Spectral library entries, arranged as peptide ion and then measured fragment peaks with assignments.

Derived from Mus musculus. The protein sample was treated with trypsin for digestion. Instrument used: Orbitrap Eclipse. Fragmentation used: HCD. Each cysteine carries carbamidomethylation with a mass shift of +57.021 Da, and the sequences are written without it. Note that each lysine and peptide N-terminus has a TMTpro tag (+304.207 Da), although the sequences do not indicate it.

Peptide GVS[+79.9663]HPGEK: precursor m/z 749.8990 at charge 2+
	110.071 [1663] <imm(H)>
	136.062 [515]
	167.081 [500]
	175.119 [1650]
	181.575 [1351]
	181.581 [1162]
	224.103 [714]
	228.154 [421]
	230.170 [2781]
	232.176 [618]
	233.180 [1188]
	248.193 [1122]
	276.216 [1052]
	277.192 [470]
	283.140 [673]
	305.214 [4061] <whole tag>
	319.193 [422]
	322.241 [2087]
	348.257 [504]
	350.235 [1150]
	352.161 [507]
	362.235 [1152] <b1>
	364.251 [469]
	368.735 [580]
	378.266 [486]
	388.288 [2366]
	392.246 [438]
	404.282 [441]
	406.298 [643]
	408.729 [433]
	419.293 [512]
	420.242 [445]
	451.320 [4504] <y1>
	461.305 [910] <b2>
	498.274 [499]
	530.326 [699] <b3-H3PO4>
	532.786 [438]
	562.352 [706] <y2-H2O>
	580.362 [613] <y2>
	637.384 [706] <y3>
	639.390 [675]
	667.384 [1816] <b4-H3PO4>
	670.703 [517]
	670.861 [503]
	674.373 [597]
	674.707 [612]
	677.880 [552]
	678.369 [1347]
	678.704 [2377]
	679.034 [1629]
	679.867 [787]
	684.375 [6477]
	684.709 [9999]
	685.037 [1064]
	685.336 [432]
	686.333 [491]
	690.379 [3356]
	690.713 [2381]
	691.872 [1715]
	692.364 [1860]
	700.877 [6189]
	700.911 [6705] <parent-H3PO4++>
	709.883 [2893]
	709.919 [1072]
	717.367 [513]
	719.399 [448]
	734.436 [3217] <y4>
	809.909 [443]
	810.409 [493]
	818.465 [421]
	848.515 [2111]
	928.978 [414]
	930.482 [444]
	931.482 [1291]
	936.984 [799]
	937.478 [1781]
	938.985 [1185]
	939.989 [1385]
	940.504 [485]
	945.489 [1315]
	945.991 [3175]
	947.999 [2017]
	948.498 [3007]
	954.995 [1038]
	957.003 [682]
	957.505 [915]
	960.488 [537]
	962.002 [581]
	969.492 [426]
	997.987 [444]
	1171.653 [421]
	1222.594 [667]
	1227.607 [410]
	1228.607 [429]
	1239.676 [1251]
	1242.687 [881]
	1243.688 [1407]
	1245.695 [1827]
	1261.689 [694]
	1315.658 [539]
Confidence in the match: 0.99

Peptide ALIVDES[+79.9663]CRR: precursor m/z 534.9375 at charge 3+
	110.071 [762]
	112.087 [281] <imm(R-NH3)>
	120.081 [279]
	136.062 [3686]
	137.059 [272]
	175.119 [1866] <y1>
	181.577 [1014]
	187.050 [265]
	200.139 [278]
	230.170 [549]
	232.177 [235]
	233.180 [327]
	235.119 [354]
	242.153 [455]
	244.149 [305]
	246.087 [513]
	246.129 [583] <y3++>
	248.193 [346]
	256.151 [441]
	272.171 [632]
	276.166 [245]
	276.216 [260]
	280.640 [726] <y4-H3PO4++>
	284.135 [274]
	305.214 [1346] <whole tag>
	320.672 [666]
	322.240 [410]
	336.155 [1556]
	345.161 [4868] <y5-H3PO4++>
	348.256 [485] <a1>
	356.191 [508]
	374.236 [240]
	376.251 [2151] <b1>
	378.267 [279]
	381.719 [246]
	383.214 [286]
	385.155 [261]
	388.287 [253]
	402.674 [480] <y6-H3PO4++>
	418.298 [291]
	420.712 [628]
	434.257 [554]
	451.320 [1296]
	452.208 [227] <y7-H3PO4++>
	459.325 [395]
	461.340 [355] <a2>
	485.786 [714]
	489.335 [4519] <b2>
	492.275 [280]
	496.275 [345]
	502.279 [9999] <parent-H3PO4+++>
	508.282 [524]
	508.341 [445]
	508.749 [249] <y8-H3PO4++>
	511.295 [227]
	515.203 [310]
	517.061 [1427]
	533.214 [300]
	543.246 [319]
	548.372 [225]
	553.346 [498]
	557.302 [424]
	564.404 [281]
	565.290 [272] <y9-H3PO4++>
	574.424 [343] <a3>
	580.361 [235]
	598.306 [329]
	602.419 [2541] <b3>
	629.281 [236]
	648.241 [244]
	663.836 [225]
	664.337 [258]
	666.846 [267]
	672.288 [1045]
	672.345 [301]
	672.845 [729]
	673.346 [1180]
	674.855 [1449]
	675.353 [1888]
	675.855 [2182]
	688.851 [222]
	689.313 [843] <y5-H3PO4>
	701.488 [379] <b4>
	713.333 [243]
	715.372 [485]
	726.409 [534]
	727.422 [308]
	729.299 [216]
	744.309 [354]
	762.321 [249]
	787.314 [1426]
	804.342 [478] <y6-H3PO4>
	812.401 [237]
	816.514 [1720] <b5>
	843.376 [309]
	886.382 [1130]
	903.408 [481] <y7-H3PO4>
	999.467 [530]
	1016.495 [316] <y8-H3PO4>
	1112.548 [321] <b7>
Confidence in the match: 0.99

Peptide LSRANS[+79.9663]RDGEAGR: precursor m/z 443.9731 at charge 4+
	110.071 [1712]
	112.087 [1103] <imm(R-NH3)>
	115.087 [1189]
	116.071 [673]
	158.092 [1996] <y1-NH3>
	172.108 [457]
	175.119 [3383] <y1>
	181.577 [980]
	215.114 [960] <y2-NH3>
	227.114 [1071]
	230.170 [984]
	232.140 [1148] <y2>
	233.181 [514]
	248.194 [738]
	276.216 [1308]
	277.220 [1369]
	286.151 [922] <y3-NH3>
	303.178 [5624] <y3>
	304.230 [750]
	305.214 [3828] <whole tag>
	322.241 [1511]
	331.219 [799] <b3++>
	350.236 [558]
	357.883 [470]
	363.886 [1108]
	364.252 [2408]
	372.230 [735]
	380.689 [539] <y7++>
	385.187 [601]
	388.288 [602]
	390.303 [636] <a1>
	392.246 [514]
	395.267 [532]
	396.225 [1466]
	404.716 [493]
	411.245 [509]
	414.210 [583] <y4-H2O>
	414.977 [924]
	415.198 [703] <y4-NH3>
	415.228 [923]
	416.294 [1488]
	417.248 [528]
	418.299 [2149] <b1>
	419.479 [9999] <parent-H3PO4++++>
	419.730 [7377] <parent-H3PO4++++ isotope>
	423.760 [604] <b5++>
	423.982 [2612]
	424.233 [2590]
	432.220 [1269] <y4>
	433.273 [918]
	451.320 [1016]
	457.252 [885]
	458.247 [878]
	463.708 [656]
	466.784 [1122]
	471.232 [515] <y5-H2O>
	472.220 [1789]
	489.242 [4948] <y5>
	499.227 [862]
	499.584 [531]
	499.918 [969]
	501.256 [1323]
	501.590 [1550]
	505.258 [2734]
	505.331 [567] <b2>
	505.592 [5561]
	506.931 [4279]
	507.264 [5146]
	507.739 [3349] <y10-H3PO4++>
	511.262 [426]
	511.595 [1047]
	512.731 [449]
	513.268 [1102]
	514.923 [641]
	515.592 [713]
	516.745 [498]
	522.357 [649]
	534.321 [1669]
	535.324 [3391]
	568.763 [478]
	569.232 [643]
	577.277 [1330]
	585.321 [914]
	586.257 [687] <y6-H2O>
	599.290 [649]
	604.268 [2385] <y6>
	608.296 [687]
	611.787 [648]
	613.832 [796]
	620.792 [6606]
	629.798 [768]
	644.405 [521] <b3-NH3>
	660.447 [708]
	677.334 [1570]
	677.836 [1836]
	679.835 [435]
	681.841 [584]
	752.342 [565]
	812.364 [435]
	997.442 [479]
Confidence in the match: 0.99